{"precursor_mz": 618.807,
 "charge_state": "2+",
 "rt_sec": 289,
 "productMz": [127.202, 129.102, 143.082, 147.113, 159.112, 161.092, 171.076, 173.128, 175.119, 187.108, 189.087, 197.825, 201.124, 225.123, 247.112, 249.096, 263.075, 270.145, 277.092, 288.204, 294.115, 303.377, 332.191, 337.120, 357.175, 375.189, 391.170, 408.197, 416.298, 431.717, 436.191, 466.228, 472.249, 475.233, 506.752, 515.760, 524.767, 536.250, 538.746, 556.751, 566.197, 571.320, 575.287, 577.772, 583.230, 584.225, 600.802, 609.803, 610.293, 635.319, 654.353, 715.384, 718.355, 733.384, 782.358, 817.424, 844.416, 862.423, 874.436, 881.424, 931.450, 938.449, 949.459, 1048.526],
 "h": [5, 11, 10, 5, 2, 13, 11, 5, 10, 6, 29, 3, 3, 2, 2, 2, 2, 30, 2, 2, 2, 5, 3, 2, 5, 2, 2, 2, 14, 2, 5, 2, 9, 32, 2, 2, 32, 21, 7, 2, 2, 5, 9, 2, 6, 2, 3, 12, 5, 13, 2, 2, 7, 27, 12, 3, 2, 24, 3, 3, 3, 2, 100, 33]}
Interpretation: STVSEDSDKIR
Conf.: 0.99
Other contenders: -
PTMs: none; Cleavages seen: 8 of 10; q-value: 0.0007; Precursor neutral mass: 1235.599 Da
Fragment assignments: 159.112 is internal-VS-CO, 161.092 is a2, 171.076 is b2-H2O, 173.128 is internal-TV-CO, 175.119 is y1, 187.108 is internal-VS, 189.087 is b2, 201.124 is internal-TV, 270.145 is b3-H2O, 288.204 is y2, 357.175 is b4-H2O, 375.189 is b4, 416.298 is y3, 431.717 is y7²⁺, 466.228 is y8-H2O²⁺, 475.233 is y8²⁺, 515.760 is y9-H2O²⁺, 524.767 is y9²⁺, 575.287 is y10²⁺, 609.803 is precursor-H2O²⁺, 610.293 is precursor-NH3²⁺, 733.384 is y6, 844.416 is y7-H2O, 862.423 is y7, 931.450 is y8-H2O, 949.459 is y8, 1048.526 is y9

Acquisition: The digest was prepared with trypsin. Method used for fragmentation: HCD.